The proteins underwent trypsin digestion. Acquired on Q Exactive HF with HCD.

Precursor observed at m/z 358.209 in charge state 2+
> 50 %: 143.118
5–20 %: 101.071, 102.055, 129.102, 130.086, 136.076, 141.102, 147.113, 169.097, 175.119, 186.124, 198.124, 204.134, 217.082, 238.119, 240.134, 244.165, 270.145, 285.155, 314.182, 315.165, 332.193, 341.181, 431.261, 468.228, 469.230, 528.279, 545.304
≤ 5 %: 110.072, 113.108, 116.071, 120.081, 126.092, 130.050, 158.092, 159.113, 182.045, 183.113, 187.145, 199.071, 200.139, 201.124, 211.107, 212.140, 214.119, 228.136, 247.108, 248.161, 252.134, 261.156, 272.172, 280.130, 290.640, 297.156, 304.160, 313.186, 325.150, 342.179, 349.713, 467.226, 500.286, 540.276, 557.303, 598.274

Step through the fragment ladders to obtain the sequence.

From precursor m/z 358.209 and charge 2+, the neutral mass comes to 714.403 Da.

y ladder as read from the C-terminus, with water plus a proton (19.018) as the base:
y1 147.113: +128.095 = K
y2 204.134: +57.021 = G
y3 261.156: +57.022 = G
y5 431.261: +170.105 = a gap that fits A + V, or G + L/I (order open)
y ion 545.304: +114.043 = maybe N, or G + G
Interval from the last y ion to the full peptide (MH+): 170.11 = L/I with the terminal +57.02

b ladder (N-terminus first), start = proton (1.007):
b2 228.136: +227.129 = a gap that fits A + R, or L/I + N, or Q + V (order open)
b3 285.155: +57.019 = G
b4 342.179: +57.024 = G

From b 228.136, y 545.304 and the neutral mass: 57.02 = G
From b 342.179, y 261.156 and the neutral mass: 113.08 = L/I

The peptide assignment is [Carbamidomethyl]-LGGGLGGK, for which the calculated mass is 714.402 Da. The steps do not tell L from I, so the letters chosen there are not shown by the ladders.

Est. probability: 90%
Ions assigned:
- 147.113: y1
- 204.134: y2
- 261.156: y3
- 431.261: y5
- 545.304: y7
- 228.136: b2
- 285.155: b3
- 342.179: b4
- 129.102: y1-H2O
- 130.086: y1-NH3
- 186.124: y2-H2O
- 528.279: y7-NH3
- 143.118: a1
- 200.139: a2
- 314.182: a4